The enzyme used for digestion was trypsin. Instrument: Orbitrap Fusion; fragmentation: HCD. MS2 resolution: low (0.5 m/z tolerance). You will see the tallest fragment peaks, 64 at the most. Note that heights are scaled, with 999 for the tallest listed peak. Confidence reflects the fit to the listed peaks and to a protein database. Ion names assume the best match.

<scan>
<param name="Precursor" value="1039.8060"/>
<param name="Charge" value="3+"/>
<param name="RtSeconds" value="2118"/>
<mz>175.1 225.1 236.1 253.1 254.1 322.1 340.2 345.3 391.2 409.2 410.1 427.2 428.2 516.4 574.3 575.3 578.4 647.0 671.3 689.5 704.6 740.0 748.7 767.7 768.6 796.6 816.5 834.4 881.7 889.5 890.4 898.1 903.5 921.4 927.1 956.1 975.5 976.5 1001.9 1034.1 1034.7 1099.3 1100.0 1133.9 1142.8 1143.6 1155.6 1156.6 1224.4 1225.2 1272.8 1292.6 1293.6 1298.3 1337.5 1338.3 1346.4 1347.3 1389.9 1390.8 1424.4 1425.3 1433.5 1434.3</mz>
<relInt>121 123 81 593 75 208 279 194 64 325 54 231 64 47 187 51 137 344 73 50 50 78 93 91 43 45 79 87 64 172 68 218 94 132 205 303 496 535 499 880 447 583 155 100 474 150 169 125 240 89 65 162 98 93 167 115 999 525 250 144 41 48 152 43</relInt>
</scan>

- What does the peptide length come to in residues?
  28 amino acid residues.

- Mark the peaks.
  y1+ (175.1) | a2+ (225.1) | b2-NH3+ (236.1) | b2+ (253.1) | b3-H2O+ (322.1) | b3+ (340.2) | y3+ (345.3) | b4-H2O+ (409.2) | b4-H2O+ isotope (410.1) | b4+ (427.2) | b4+ isotope (428.2) | y5+ (574.3) | y5+ isotope (575.3) | y10++ (578.4) | y11++ (647.0) | b6+ (671.3) | y6+ (689.5) | y12++ (704.6) | y13++ (740.0) | y14++ (796.6) | b7+ (834.4) | y16++ (881.7) | y8+ (889.5) | y8+ isotope (890.4) | y24+++ (898.1) | b8-H2O+ (903.5) | b8+ (921.4) | y25+++ (927.1) | y26+++ (956.1) | y27+++ (1001.9) | precursor-H2O+++ (1034.1) | y20++ (1099.3) | y21++ (1142.8) | y10+ (1155.6) | y10+ isotope (1156.6) | y22++ (1224.4) | b23++ (1272.8) | y11+ (1292.6) | y11+ isotope (1293.6) | y24++ (1346.4) | y25++ (1389.9) | y26-H2O++ (1424.4) | y26++ (1433.5)

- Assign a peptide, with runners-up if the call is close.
  DHSSPFYSPSHNGLLADHHESLDNDVAR
Estimated confidence: very high

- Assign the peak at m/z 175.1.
  What appears at m/z 175.1 is y1+, namely the last residue (R), charge 1+.